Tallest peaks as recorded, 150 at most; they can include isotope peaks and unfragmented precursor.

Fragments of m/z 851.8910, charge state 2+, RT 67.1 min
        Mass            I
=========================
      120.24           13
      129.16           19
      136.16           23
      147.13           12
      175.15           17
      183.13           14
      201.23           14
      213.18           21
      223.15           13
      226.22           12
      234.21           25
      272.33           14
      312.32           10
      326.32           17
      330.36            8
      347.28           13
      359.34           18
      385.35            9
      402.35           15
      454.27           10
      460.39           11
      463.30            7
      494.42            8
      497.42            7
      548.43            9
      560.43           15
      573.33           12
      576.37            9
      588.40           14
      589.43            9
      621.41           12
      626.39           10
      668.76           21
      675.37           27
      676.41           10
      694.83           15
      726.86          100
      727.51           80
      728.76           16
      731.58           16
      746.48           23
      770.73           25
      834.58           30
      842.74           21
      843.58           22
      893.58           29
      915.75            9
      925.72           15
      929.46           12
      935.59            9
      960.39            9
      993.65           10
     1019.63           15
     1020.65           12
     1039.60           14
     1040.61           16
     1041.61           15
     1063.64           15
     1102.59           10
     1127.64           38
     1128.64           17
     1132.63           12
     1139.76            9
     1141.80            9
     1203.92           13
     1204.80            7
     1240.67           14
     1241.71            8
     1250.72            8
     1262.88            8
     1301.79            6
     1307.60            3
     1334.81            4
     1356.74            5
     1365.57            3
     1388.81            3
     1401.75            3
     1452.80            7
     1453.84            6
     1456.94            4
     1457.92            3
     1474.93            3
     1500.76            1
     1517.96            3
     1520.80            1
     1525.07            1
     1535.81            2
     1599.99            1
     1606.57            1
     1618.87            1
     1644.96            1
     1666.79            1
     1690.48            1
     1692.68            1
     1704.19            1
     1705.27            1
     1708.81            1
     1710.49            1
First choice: YSPDLSM(+15.99)FASADLNR [99%]
Calculated mass: 1701.7668 Da | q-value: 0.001
Interpreted peaks: 175.15 (y1), 402.35 (y3), 588.40 (y5), 675.37 (y6), 746.48 (y7), 893.58 (y8), 1040.61 (y9), 1127.64 (y10), 1240.67 (y11), 1452.80 (y13), 726.86 (y13^2+), 770.73 (y14^2+), 463.30 (b4), 576.37 (b5), 1301.79 (b12), 272.33 (y2-NH3), 385.35 (y3-NH3), 234.21 (b2-NH3), 223.15 (a2), 548.43 (a5), 929.46 (a8), 120.24 (immonium F), 676.41 (y6 iso1), 1128.64 (y10 iso1), 1241.71 (y11 iso1), 1453.84 (y13 iso1)

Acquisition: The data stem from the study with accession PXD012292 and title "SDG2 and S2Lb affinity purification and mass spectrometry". Material from Arabidopsis thaliana was analysed. Sample conditions: material: seedlings; time: 10 days old. Digested with trypsin. Acquisition instrument: Orbitrap Fusion. Fragment masses are of low resolution, good to about 0.5 m/z.